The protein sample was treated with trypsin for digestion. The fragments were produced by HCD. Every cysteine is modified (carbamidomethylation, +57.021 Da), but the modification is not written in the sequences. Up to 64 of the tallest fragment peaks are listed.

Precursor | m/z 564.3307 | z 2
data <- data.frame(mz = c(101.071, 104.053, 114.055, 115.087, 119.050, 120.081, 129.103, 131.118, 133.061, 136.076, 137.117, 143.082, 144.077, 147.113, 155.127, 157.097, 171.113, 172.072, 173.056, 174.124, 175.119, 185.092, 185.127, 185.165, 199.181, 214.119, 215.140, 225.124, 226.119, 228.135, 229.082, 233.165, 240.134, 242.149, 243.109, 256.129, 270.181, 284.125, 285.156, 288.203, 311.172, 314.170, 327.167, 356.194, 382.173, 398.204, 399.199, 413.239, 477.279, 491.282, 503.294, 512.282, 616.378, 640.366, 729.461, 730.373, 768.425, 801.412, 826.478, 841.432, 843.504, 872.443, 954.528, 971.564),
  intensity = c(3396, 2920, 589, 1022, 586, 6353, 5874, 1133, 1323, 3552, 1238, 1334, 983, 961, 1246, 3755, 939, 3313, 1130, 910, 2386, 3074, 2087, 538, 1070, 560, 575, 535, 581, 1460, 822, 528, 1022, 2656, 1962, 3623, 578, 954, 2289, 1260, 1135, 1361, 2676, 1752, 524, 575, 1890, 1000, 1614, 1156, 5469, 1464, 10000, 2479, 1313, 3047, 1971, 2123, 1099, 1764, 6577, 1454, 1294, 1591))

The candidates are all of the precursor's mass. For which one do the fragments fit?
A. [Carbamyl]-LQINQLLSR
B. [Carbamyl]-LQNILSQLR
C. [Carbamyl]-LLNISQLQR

B, i.e. [Carbamyl]-LQNILSQLR. Count the b and y ions that match: 7 for A, 11 for B and 4 for C.

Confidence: near certain
What each peak is: y5 at 616.378; y7 at 843.504; a1 at 129.103; y4 at 503.294; b1 at 157.097; Imm-Q at 101.071; y1 at 175.119; b2 at 285.156; b3 at 399.199; internal QNI at 356.194; y8-H2O^2 at 477.279; y8 at 971.564; b4 at 512.282; y6 at 729.461; y8-NH3 at 954.528; y2 at 288.203; y7-NH3 at 826.478; b3-NH3 at 382.173